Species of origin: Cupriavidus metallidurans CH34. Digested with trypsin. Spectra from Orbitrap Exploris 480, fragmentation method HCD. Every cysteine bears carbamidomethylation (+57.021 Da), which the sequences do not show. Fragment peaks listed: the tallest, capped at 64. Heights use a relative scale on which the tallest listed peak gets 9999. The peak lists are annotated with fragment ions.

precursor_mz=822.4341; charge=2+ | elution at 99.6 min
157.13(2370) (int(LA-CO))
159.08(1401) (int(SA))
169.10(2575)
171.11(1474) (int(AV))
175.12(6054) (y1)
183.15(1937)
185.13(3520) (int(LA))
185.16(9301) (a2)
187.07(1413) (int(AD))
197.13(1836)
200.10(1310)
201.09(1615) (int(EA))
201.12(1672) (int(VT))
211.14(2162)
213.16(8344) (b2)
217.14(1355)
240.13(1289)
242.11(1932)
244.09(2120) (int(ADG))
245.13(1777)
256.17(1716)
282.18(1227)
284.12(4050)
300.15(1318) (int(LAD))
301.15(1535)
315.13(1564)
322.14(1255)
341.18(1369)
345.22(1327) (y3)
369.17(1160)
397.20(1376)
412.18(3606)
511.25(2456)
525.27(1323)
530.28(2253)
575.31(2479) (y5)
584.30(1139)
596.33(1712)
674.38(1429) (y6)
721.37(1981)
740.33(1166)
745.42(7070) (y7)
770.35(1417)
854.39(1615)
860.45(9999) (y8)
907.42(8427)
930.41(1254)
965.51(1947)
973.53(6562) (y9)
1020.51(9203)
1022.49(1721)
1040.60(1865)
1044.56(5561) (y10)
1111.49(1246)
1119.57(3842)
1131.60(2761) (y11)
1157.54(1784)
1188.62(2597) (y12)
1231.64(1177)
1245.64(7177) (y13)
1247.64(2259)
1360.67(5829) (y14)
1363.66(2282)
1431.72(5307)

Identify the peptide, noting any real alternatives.
VLADGGSALDAVTEAVR, probability 0.99

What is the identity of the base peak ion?
The peak at m/z 860.45 is the ion y8, which here means the last 8 residues (DAVTEAVR), charge 1+.

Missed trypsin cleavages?
No, none.

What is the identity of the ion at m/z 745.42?
m/z 745.42, ion y7, the last 7 residues (AVTEAVR), charge 1+.